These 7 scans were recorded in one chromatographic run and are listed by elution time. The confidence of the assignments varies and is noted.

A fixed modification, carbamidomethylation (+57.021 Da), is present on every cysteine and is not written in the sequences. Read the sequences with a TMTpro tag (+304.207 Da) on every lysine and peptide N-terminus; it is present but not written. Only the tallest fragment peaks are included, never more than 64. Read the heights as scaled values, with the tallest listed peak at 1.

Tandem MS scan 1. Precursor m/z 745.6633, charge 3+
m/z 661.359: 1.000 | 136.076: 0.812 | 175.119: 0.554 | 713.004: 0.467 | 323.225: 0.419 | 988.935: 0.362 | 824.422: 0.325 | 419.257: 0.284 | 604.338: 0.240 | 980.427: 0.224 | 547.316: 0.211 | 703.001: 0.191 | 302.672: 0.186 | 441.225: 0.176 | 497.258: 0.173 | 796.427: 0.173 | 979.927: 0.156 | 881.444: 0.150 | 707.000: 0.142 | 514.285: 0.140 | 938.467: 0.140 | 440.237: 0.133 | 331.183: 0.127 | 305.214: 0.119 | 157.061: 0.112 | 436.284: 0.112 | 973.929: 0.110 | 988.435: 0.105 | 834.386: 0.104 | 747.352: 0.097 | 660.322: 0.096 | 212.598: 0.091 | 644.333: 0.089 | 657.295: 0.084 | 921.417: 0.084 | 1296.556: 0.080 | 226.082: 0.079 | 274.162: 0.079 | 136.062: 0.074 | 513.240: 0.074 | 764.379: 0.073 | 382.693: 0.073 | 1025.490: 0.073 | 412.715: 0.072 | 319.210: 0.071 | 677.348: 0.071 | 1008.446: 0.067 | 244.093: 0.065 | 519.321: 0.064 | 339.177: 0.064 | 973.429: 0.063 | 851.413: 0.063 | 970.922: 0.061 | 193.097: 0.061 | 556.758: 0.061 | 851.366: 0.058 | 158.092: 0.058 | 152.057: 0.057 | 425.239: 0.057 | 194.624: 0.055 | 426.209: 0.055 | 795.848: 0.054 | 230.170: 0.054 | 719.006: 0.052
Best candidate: NQGGYGGSSSSSSYGS[Phospho]GRR
Chance of being right: 0.98
Competing matches: none in contention
Chemical formula: C80[13C]7H137N28[15N]2O37P
Error: +0.3 ppm
Assigned peaks:
m/z 661.359: 1.000 b4 | 136.076: 0.812 immonium Y | 175.119: 0.554 y1 | 713.004: 0.467 precursor-H3PO4+++ | 323.225: 0.419 unassigned | 988.935: 0.362 unassigned | 824.422: 0.325 b5 | 419.257: 0.284 b1 | 604.338: 0.240 b3 | 980.427: 0.224 unassigned | 547.316: 0.211 b2 | 703.001: 0.191 unassigned | 302.672: 0.186 unassigned | 441.225: 0.176 unassigned | 497.258: 0.173 unassigned | 796.427: 0.173 a5 | 979.927: 0.156 unassigned | 881.444: 0.150 b6 | 707.000: 0.142 unassigned | 514.285: 0.140 y5-H3PO4 | 938.467: 0.140 b7 | 440.237: 0.133 unassigned | 331.183: 0.127 unassigned | 305.214: 0.119 intact tag | 157.061: 0.112 unassigned | 436.284: 0.112 unassigned | 973.929: 0.110 unassigned | 988.435: 0.105 unassigned | 834.386: 0.104 unassigned | 747.352: 0.097 unassigned | 660.322: 0.096 unassigned | 212.598: 0.091 unassigned | 644.333: 0.089 b4-NH3 | 657.295: 0.084 y14-H3PO4++ | 921.417: 0.084 unassigned | 1296.556: 0.080 unassigned | 226.082: 0.079 unassigned | 274.162: 0.079 unassigned | 136.062: 0.074 unassigned | 513.240: 0.074 y10-H3PO4++ | 764.379: 0.073 y7-H3PO4 | 382.693: 0.073 y7-H3PO4++ | 1025.490: 0.073 b8 | 412.715: 0.072 unassigned | 319.210: 0.071 unassigned | 677.348: 0.071 y6-H3PO4 | 1008.446: 0.067 unassigned | 244.093: 0.065 unassigned | 519.321: 0.064 a2 | 339.177: 0.064 y6-H3PO4++ | 973.429: 0.063 unassigned | 851.413: 0.063 y8-H3PO4 | 970.922: 0.061 unassigned | 193.097: 0.061 unassigned | 556.758: 0.061 y11-H3PO4++ | 851.366: 0.058 unassigned | 158.092: 0.058 y1-NH3 | 152.057: 0.057 unassigned | 425.239: 0.057 unassigned | 194.624: 0.055 y3++ | 426.209: 0.055 y8-H3PO4++ | 795.848: 0.054 y17-H3PO4++ | 230.170: 0.054 unassigned | 719.006: 0.052 unassigned

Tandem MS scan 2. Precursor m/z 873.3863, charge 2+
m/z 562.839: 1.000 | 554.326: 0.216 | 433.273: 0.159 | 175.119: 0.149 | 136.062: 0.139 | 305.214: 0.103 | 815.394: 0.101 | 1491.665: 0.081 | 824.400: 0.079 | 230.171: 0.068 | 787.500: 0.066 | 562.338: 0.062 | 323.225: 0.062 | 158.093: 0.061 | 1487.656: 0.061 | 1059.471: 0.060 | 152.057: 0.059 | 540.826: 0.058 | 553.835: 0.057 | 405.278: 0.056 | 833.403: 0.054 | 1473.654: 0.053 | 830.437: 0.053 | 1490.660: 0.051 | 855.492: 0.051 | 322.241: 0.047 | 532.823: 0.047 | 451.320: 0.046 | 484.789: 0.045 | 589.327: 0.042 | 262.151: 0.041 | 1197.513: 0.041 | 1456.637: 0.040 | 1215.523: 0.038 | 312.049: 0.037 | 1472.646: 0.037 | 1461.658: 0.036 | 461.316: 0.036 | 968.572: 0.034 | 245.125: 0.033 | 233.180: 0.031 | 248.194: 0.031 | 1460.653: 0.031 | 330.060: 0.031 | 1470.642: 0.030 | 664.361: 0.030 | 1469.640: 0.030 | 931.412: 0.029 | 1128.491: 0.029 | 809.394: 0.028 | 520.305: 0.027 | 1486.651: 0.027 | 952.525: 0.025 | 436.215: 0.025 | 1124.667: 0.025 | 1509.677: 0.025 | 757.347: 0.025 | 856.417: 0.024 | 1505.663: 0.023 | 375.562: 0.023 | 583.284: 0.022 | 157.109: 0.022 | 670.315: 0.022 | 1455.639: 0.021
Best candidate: QSS[Phospho]GASSSSFSSSR
Chance of being right: 0.95
Competing matches: none in contention
Chemical formula: C60[13C]7H110N19[15N]2O31P
Error: -0.5 ppm
Assigned peaks:
m/z 562.839: 1.000 unassigned | 554.326: 0.216 unassigned | 433.273: 0.159 b1 | 175.119: 0.149 y1 | 136.062: 0.139 unassigned | 305.214: 0.103 intact tag | 815.394: 0.101 unassigned | 1491.665: 0.081 unassigned | 824.400: 0.079 precursor-H3PO4++ | 230.171: 0.068 unassigned | 787.500: 0.066 unassigned | 562.338: 0.062 unassigned | 323.225: 0.062 unassigned | 158.093: 0.061 y1-NH3 | 1487.656: 0.061 unassigned | 1059.471: 0.060 y11 | 152.057: 0.059 unassigned | 540.826: 0.058 unassigned | 553.835: 0.057 unassigned | 405.278: 0.056 a1 | 833.403: 0.054 unassigned | 1473.654: 0.053 unassigned | 830.437: 0.053 unassigned | 1490.660: 0.051 unassigned | 855.492: 0.051 unassigned | 322.241: 0.047 unassigned | 532.823: 0.047 unassigned | 451.320: 0.046 unassigned | 484.789: 0.045 unassigned | 589.327: 0.042 b3-H3PO4 | 262.151: 0.041 y2 | 1197.513: 0.041 unassigned | 1456.637: 0.040 unassigned | 1215.523: 0.038 y13-H3PO4 | 312.049: 0.037 unassigned | 1472.646: 0.037 unassigned | 1461.658: 0.036 unassigned | 461.316: 0.036 unassigned | 968.572: 0.034 unassigned | 245.125: 0.033 y2-NH3 | 233.180: 0.031 unassigned | 248.194: 0.031 unassigned | 1460.653: 0.031 unassigned | 330.060: 0.031 unassigned | 1470.642: 0.030 unassigned | 664.361: 0.030 unassigned | 1469.640: 0.030 unassigned | 931.412: 0.029 y9 | 1128.491: 0.029 y12-H3PO4 | 809.394: 0.028 unassigned | 520.305: 0.027 b2 | 1486.651: 0.027 unassigned | 952.525: 0.025 unassigned | 436.215: 0.025 y4 | 1124.667: 0.025 unassigned | 1509.677: 0.025 unassigned | 757.347: 0.025 y7 | 856.417: 0.024 unassigned | 1505.663: 0.023 unassigned | 375.562: 0.023 unassigned | 583.284: 0.022 y5 | 157.109: 0.022 y1-H2O | 670.315: 0.022 y6 | 1455.639: 0.021 unassigned

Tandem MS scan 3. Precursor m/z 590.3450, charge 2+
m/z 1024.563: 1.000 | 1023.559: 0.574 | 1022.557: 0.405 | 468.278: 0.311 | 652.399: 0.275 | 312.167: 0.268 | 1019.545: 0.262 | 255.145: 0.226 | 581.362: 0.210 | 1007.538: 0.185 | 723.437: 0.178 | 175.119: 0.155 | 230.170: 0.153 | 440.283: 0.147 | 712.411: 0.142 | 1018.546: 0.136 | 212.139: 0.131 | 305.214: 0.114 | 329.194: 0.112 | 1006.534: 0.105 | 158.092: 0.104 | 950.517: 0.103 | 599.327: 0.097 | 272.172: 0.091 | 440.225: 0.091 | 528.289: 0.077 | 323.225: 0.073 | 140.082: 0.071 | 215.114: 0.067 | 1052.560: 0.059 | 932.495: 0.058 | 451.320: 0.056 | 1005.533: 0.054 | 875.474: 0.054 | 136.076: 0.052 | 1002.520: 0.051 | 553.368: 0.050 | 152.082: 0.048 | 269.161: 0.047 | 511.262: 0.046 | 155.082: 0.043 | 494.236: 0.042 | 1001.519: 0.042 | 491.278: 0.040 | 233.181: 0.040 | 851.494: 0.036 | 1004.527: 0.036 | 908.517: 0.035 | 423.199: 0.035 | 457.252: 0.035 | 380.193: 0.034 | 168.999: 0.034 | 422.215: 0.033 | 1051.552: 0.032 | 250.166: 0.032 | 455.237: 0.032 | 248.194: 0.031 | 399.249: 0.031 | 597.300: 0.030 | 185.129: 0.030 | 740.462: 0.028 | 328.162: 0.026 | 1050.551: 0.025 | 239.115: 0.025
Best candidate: YIAAQGPR
Chance of being right: 0.99
Competing matches: none in contention
Chemical formula: C47[13C]7H87N13[15N]2O14
Error: +1.9 ppm
Assigned peaks:
m/z 1024.563: 1.000 unassigned | 1023.559: 0.574 unassigned | 1022.557: 0.405 unassigned | 468.278: 0.311 b1 | 652.399: 0.275 b3 | 312.167: 0.268 y3-NH3 | 1019.545: 0.262 unassigned | 255.145: 0.226 y2-NH3 | 581.362: 0.210 b2 | 1007.538: 0.185 unassigned | 723.437: 0.178 b4 | 175.119: 0.155 y1 | 230.170: 0.153 unassigned | 440.283: 0.147 a1 | 712.411: 0.142 y7 | 1018.546: 0.136 unassigned | 212.139: 0.131 unassigned | 305.214: 0.114 intact tag | 329.194: 0.112 y3 | 1006.534: 0.105 unassigned | 158.092: 0.104 y1-NH3 | 950.517: 0.103 unassigned | 599.327: 0.097 y6 | 272.172: 0.091 y2 | 440.225: 0.091 y4-NH3 | 528.289: 0.077 y5 | 323.225: 0.073 unassigned | 140.082: 0.071 unassigned | 215.114: 0.067 unassigned | 1052.560: 0.059 unassigned | 932.495: 0.058 unassigned | 451.320: 0.056 unassigned | 1005.533: 0.054 unassigned | 875.474: 0.054 unassigned | 136.076: 0.052 immonium Y | 1002.520: 0.051 unassigned | 553.368: 0.050 a2 | 152.082: 0.048 unassigned | 269.161: 0.047 unassigned | 511.262: 0.046 y5-NH3 | 155.082: 0.043 unassigned | 494.236: 0.042 unassigned | 1001.519: 0.042 unassigned | 491.278: 0.040 unassigned | 233.181: 0.040 unassigned | 851.494: 0.036 b5 | 1004.527: 0.036 unassigned | 908.517: 0.035 b6 | 423.199: 0.035 unassigned | 457.252: 0.035 y4 | 380.193: 0.034 unassigned | 168.999: 0.034 unassigned | 422.215: 0.033 unassigned | 1051.552: 0.032 unassigned | 250.166: 0.032 unassigned | 455.237: 0.032 unassigned | 248.194: 0.031 unassigned | 399.249: 0.031 unassigned | 597.300: 0.030 unassigned | 185.129: 0.030 unassigned | 740.462: 0.028 unassigned | 328.162: 0.026 AAQG internal | 1050.551: 0.025 unassigned | 239.115: 0.025 unassigned

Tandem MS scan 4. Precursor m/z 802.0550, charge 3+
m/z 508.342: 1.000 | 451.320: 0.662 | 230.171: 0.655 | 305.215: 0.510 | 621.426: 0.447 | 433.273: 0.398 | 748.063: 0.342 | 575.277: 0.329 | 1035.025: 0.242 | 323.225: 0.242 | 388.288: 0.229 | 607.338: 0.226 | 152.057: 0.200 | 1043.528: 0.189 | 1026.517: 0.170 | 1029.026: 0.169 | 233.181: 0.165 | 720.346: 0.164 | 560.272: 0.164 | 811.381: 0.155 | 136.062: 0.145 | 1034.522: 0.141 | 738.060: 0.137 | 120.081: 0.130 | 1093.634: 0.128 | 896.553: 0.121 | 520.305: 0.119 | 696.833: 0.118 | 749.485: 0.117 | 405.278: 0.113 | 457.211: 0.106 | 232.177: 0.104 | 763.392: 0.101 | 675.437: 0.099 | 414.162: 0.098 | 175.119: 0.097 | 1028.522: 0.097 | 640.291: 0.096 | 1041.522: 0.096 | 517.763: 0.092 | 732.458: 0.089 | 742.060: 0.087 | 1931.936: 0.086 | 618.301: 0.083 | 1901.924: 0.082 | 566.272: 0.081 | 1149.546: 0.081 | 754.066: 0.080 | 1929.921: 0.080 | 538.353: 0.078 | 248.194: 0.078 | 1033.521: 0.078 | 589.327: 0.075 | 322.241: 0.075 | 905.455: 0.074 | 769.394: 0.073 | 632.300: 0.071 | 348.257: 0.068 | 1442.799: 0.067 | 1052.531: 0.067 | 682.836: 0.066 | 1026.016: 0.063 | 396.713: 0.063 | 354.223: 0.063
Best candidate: QSSSS[Phospho]RDDNM[Oxidation]FQIGK
Chance of being right: 0.50
Competing matches: QSSS[Phospho]SRDDNM[Oxidation]FQIGK (prob. 0.45)
Assigned peaks (top candidate):
m/z 508.342: 1.000 y2 | 451.320: 0.662 y1 | 230.171: 0.655 unassigned | 305.215: 0.510 intact tag | 621.426: 0.447 y3 | 433.273: 0.398 b1 | 748.063: 0.342 unassigned | 575.277: 0.329 b8-H3PO4++ | 1035.025: 0.242 unassigned | 323.225: 0.242 unassigned | 388.288: 0.229 unassigned | 607.338: 0.226 b3 | 152.057: 0.200 unassigned | 1043.528: 0.189 unassigned | 1026.517: 0.170 unassigned | 1029.026: 0.169 unassigned | 233.181: 0.165 unassigned | 720.346: 0.164 unassigned | 560.272: 0.164 unassigned | 811.381: 0.155 unassigned | 136.062: 0.145 unassigned | 1034.522: 0.141 b7-H3PO4 | 738.060: 0.137 unassigned | 120.081: 0.130 immonium F | 1093.634: 0.128 y7-CH4SO | 896.553: 0.121 y5 | 520.305: 0.119 b2 | 696.833: 0.118 unassigned | 749.485: 0.117 y4 | 405.278: 0.113 a1 | 457.211: 0.106 unassigned | 232.177: 0.104 unassigned | 763.392: 0.101 b5-H3PO4 | 675.437: 0.099 unassigned | 414.162: 0.098 unassigned | 175.119: 0.097 unassigned | 1028.522: 0.097 unassigned | 640.291: 0.096 unassigned | 1041.522: 0.096 unassigned | 517.763: 0.092 b7-H3PO4++ | 732.458: 0.089 y4-NH3 | 742.060: 0.087 unassigned | 1931.936: 0.086 unassigned | 618.301: 0.083 unassigned | 1901.924: 0.082 unassigned | 566.272: 0.081 unassigned | 1149.546: 0.081 b8-H3PO4 | 754.066: 0.080 unassigned | 1929.921: 0.080 unassigned | 538.353: 0.078 unassigned | 248.194: 0.078 unassigned | 1033.521: 0.078 unassigned | 589.327: 0.075 b3-H2O | 322.241: 0.075 unassigned | 905.455: 0.074 unassigned | 769.394: 0.073 precursor-H3PO4+++ | 632.300: 0.071 b9-H3PO4++ | 348.257: 0.068 unassigned | 1442.799: 0.067 unassigned | 1052.531: 0.067 unassigned | 682.836: 0.066 unassigned | 1026.016: 0.063 unassigned | 396.713: 0.063 unassigned | 354.223: 0.063 unassigned

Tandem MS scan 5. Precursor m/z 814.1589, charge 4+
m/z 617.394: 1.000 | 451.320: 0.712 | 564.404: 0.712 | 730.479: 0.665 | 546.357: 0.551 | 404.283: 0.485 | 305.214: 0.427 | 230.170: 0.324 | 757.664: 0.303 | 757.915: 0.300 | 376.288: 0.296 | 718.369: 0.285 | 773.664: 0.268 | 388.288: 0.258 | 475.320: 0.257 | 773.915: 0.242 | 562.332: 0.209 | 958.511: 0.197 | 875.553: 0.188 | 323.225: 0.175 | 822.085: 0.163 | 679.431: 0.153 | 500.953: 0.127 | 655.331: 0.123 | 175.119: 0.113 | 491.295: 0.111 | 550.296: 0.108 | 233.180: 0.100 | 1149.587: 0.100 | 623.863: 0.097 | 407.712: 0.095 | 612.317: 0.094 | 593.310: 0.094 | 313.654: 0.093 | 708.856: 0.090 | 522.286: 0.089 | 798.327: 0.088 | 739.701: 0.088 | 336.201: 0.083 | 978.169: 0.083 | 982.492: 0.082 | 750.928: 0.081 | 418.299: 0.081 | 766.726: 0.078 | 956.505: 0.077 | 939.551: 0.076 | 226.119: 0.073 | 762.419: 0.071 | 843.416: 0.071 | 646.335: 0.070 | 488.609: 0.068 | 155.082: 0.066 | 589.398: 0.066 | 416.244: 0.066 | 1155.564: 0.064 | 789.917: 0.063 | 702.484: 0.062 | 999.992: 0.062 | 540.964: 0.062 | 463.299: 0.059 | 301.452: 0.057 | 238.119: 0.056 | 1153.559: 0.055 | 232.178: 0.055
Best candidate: VAAALPGM[Oxidation]ES[Phospho]TQDRSREDM[Oxidation]IDIK
Chance of being right: 0.40
Competing matches: VAAALPGM[Oxidation]ESTQDRS[Phospho]REDM[Oxidation]IDIK (prob. 0.30); VAAALPGM[Oxidation]EST[Phospho]QDRSREDM[Oxidation]IDIK (prob. 0.20)
Assigned peaks (top candidate):
m/z 617.394: 1.000 b4 | 451.320: 0.712 y1 | 564.404: 0.712 y2 | 730.479: 0.665 b5 | 546.357: 0.551 b3 | 404.283: 0.485 b1 | 305.214: 0.427 intact tag | 230.170: 0.324 unassigned | 757.664: 0.303 unassigned | 757.915: 0.300 unassigned | 376.288: 0.296 a1 | 718.369: 0.285 unassigned | 773.664: 0.268 unassigned | 388.288: 0.258 unassigned | 475.320: 0.257 b2 | 773.915: 0.242 unassigned | 562.332: 0.209 unassigned | 958.511: 0.197 unassigned | 875.553: 0.188 y5-CH4SO | 323.225: 0.175 unassigned | 822.085: 0.163 unassigned | 679.431: 0.153 y3 | 500.953: 0.127 unassigned | 655.331: 0.123 unassigned | 175.119: 0.113 unassigned | 491.295: 0.111 unassigned | 550.296: 0.108 unassigned | 233.180: 0.100 unassigned | 1149.587: 0.100 unassigned | 623.863: 0.097 unassigned | 407.712: 0.095 unassigned | 612.317: 0.094 unassigned | 593.310: 0.094 unassigned | 313.654: 0.093 unassigned | 708.856: 0.090 unassigned | 522.286: 0.089 unassigned | 798.327: 0.088 unassigned | 739.701: 0.088 unassigned | 336.201: 0.083 unassigned | 978.169: 0.083 unassigned | 982.492: 0.082 unassigned | 750.928: 0.081 unassigned | 418.299: 0.081 unassigned | 766.726: 0.078 unassigned | 956.505: 0.077 unassigned | 939.551: 0.076 y5 | 226.119: 0.073 unassigned | 762.419: 0.071 unassigned | 843.416: 0.071 unassigned | 646.335: 0.070 unassigned | 488.609: 0.068 unassigned | 155.082: 0.066 PG internal | 589.398: 0.066 a4 | 416.244: 0.066 unassigned | 1155.564: 0.064 unassigned | 789.917: 0.063 unassigned | 702.484: 0.062 a5 | 999.992: 0.062 unassigned | 540.964: 0.062 unassigned | 463.299: 0.059 unassigned | 301.452: 0.057 unassigned | 238.119: 0.056 unassigned | 1153.559: 0.055 unassigned | 232.178: 0.055 unassigned

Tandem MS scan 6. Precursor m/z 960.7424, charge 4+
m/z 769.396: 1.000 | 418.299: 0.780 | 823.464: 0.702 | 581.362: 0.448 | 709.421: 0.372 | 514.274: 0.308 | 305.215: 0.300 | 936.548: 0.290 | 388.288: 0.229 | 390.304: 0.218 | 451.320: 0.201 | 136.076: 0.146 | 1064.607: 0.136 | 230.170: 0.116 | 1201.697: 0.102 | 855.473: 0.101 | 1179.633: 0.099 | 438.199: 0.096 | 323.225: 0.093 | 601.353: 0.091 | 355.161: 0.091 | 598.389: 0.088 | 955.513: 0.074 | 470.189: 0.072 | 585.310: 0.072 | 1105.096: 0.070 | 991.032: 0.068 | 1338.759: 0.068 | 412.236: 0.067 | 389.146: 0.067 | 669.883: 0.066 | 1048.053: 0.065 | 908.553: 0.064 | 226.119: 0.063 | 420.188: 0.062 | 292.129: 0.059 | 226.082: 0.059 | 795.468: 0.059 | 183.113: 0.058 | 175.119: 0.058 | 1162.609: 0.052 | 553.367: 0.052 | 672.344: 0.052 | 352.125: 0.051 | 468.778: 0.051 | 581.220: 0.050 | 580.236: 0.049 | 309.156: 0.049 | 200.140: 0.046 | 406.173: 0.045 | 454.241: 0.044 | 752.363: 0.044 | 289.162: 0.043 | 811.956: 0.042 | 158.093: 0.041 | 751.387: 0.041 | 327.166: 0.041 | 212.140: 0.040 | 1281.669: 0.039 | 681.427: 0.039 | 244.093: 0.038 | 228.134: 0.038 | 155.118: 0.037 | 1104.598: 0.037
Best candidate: IYQNIQDGS[Phospho]LDLNAAESGVQHKPSAPQGGR with an M+1 precursor
Chance of being right: 0.90
Competing matches: none in contention
Chemical formula: C149[13C]14H263N44[15N]4O56P
Assigned peaks:
m/z 769.396: 1.000 y8 | 418.299: 0.780 b1 | 823.464: 0.702 b4 | 581.362: 0.448 b2 | 709.421: 0.372 b3 | 514.274: 0.308 y5 | 305.215: 0.300 intact tag | 936.548: 0.290 b5 | 388.288: 0.229 unassigned | 390.304: 0.218 a1 | 451.320: 0.201 unassigned | 136.076: 0.146 immonium Y | 1064.607: 0.136 b6 | 230.170: 0.116 unassigned | 1201.697: 0.102 y9 | 855.473: 0.101 y14++ | 1179.633: 0.099 b7 | 438.199: 0.096 unassigned | 323.225: 0.093 unassigned | 601.353: 0.091 y9++ | 355.161: 0.091 unassigned | 598.389: 0.088 unassigned | 955.513: 0.074 y16++ | 470.189: 0.072 unassigned | 585.310: 0.072 y6 | 1105.096: 0.070 y19++ 13C | 991.032: 0.068 y17++ | 1338.759: 0.068 y10 | 412.236: 0.067 unassigned | 389.146: 0.067 unassigned | 669.883: 0.066 y10++ | 1048.053: 0.065 y18++ | 908.553: 0.064 a5 | 226.119: 0.063 PQ internal | 420.188: 0.062 unassigned | 292.129: 0.059 YQ internal | 226.082: 0.059 unassigned | 795.468: 0.059 a4 | 183.113: 0.058 unassigned | 175.119: 0.058 y1 | 1162.609: 0.052 b7-NH3 | 553.367: 0.052 a2 | 672.344: 0.052 y7 | 352.125: 0.051 unassigned | 468.778: 0.051 unassigned | 581.220: 0.050 unassigned | 580.236: 0.049 unassigned | 309.156: 0.049 unassigned | 200.140: 0.046 NI-CO internal | 406.173: 0.045 YQN internal | 454.241: 0.044 unassigned | 752.363: 0.044 y8-NH3 | 289.162: 0.043 y3 | 811.956: 0.042 y13++ | 158.093: 0.041 y1-NH3 | 751.387: 0.041 y8-H2O | 327.166: 0.041 unassigned | 212.140: 0.040 unassigned | 1281.669: 0.039 y23-H3PO4++ | 681.427: 0.039 a3 | 244.093: 0.038 QD internal | 228.134: 0.038 NI internal | 155.118: 0.037 unassigned | 1104.598: 0.037 y19++

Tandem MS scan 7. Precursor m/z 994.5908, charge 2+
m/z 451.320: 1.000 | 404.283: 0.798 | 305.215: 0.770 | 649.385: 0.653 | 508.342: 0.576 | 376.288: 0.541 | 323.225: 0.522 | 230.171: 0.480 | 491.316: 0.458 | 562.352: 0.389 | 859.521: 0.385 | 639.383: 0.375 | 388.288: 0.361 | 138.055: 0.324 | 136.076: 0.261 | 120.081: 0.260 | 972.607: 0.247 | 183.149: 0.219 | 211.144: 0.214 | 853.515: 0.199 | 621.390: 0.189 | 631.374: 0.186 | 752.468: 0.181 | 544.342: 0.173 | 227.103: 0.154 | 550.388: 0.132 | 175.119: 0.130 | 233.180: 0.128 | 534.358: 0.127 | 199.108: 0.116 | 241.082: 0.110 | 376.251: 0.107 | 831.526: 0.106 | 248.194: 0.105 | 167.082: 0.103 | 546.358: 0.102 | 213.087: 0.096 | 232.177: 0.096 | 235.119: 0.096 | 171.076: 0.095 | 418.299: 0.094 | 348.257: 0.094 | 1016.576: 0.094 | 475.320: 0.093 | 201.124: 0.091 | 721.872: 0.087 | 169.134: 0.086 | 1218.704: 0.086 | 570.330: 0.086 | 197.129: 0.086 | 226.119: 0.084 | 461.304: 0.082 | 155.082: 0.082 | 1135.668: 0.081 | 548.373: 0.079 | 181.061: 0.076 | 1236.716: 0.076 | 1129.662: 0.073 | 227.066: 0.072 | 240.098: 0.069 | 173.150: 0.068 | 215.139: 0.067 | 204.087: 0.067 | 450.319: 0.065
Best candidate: VSASPLLYTLMGK
Chance of being right: 0.99
Competing matches: none in contention
Chemical formula: C79[13C]14H156N16[15N]4O24S
Error: -0.1 ppm
Assigned peaks:
m/z 451.320: 1.000 y1 | 404.283: 0.798 b1 | 305.215: 0.770 intact tag | 649.385: 0.653 b4 | 508.342: 0.576 y2 | 376.288: 0.541 a1 | 323.225: 0.522 unassigned | 230.171: 0.480 unassigned | 491.316: 0.458 b2 | 562.352: 0.389 b3 | 859.521: 0.385 b6 | 639.383: 0.375 y3 | 388.288: 0.361 unassigned | 138.055: 0.324 unassigned | 136.076: 0.261 immonium Y | 120.081: 0.260 unassigned | 972.607: 0.247 b7 | 183.149: 0.219 PL-CO internal | 211.144: 0.214 PL internal | 853.515: 0.199 y5 | 621.390: 0.189 a4 | 631.374: 0.186 b4-H2O | 752.468: 0.181 y4 | 544.342: 0.173 b3-H2O | 227.103: 0.154 unassigned | 550.388: 0.132 unassigned | 175.119: 0.130 unassigned | 233.180: 0.128 unassigned | 534.358: 0.127 a3 | 199.108: 0.116 unassigned | 241.082: 0.110 unassigned | 376.251: 0.107 unassigned | 831.526: 0.106 a6 | 248.194: 0.105 unassigned | 167.082: 0.103 unassigned | 546.358: 0.102 unassigned | 213.087: 0.096 unassigned | 232.177: 0.096 unassigned | 235.119: 0.096 unassigned | 171.076: 0.095 unassigned | 418.299: 0.094 unassigned | 348.257: 0.094 unassigned | 1016.576: 0.094 y6 | 475.320: 0.093 unassigned | 201.124: 0.091 unassigned | 721.872: 0.087 unassigned | 169.134: 0.086 unassigned | 1218.704: 0.086 b9-H2O | 570.330: 0.086 unassigned | 197.129: 0.086 TL-H2O internal | 226.119: 0.084 unassigned | 461.304: 0.082 unassigned | 155.082: 0.082 unassigned | 1135.668: 0.081 b8 | 548.373: 0.079 unassigned | 181.061: 0.076 unassigned | 1236.716: 0.076 b9 | 1129.662: 0.073 y7 | 227.066: 0.072 unassigned | 240.098: 0.069 unassigned | 173.150: 0.068 unassigned | 215.139: 0.067 TL internal | 204.087: 0.067 unassigned | 450.319: 0.065 unassigned

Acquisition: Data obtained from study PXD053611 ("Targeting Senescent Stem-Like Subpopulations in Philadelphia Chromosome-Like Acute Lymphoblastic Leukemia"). Organism of origin: Mus musculus. Cells were lysed, digested, desalted and labelled with TMT16, then pooled. The pool was separated by high-pH HPLC into 40 fractions concatenated to 20. Phosphopeptides were enriched with TiO2 and analysed on a Q Exactive HF. The sample: run type: fraction series; material: leukemia cells from xenograft; health: CRLF2-rearranged Ph-like B-cell acute lymphoblastic leukemia; treatment: ruxolitinib in vivo; extract: TiO2 phosphopeptide enrichment; mixed channels: ruxolitinib 0, 3, 7, 28, 56 days in two xenograft models; fraction: 18. Proteins were proteolysed with trypsin. The instrument in this experiment was Q Exactive HF; ions were fragmented by HCD.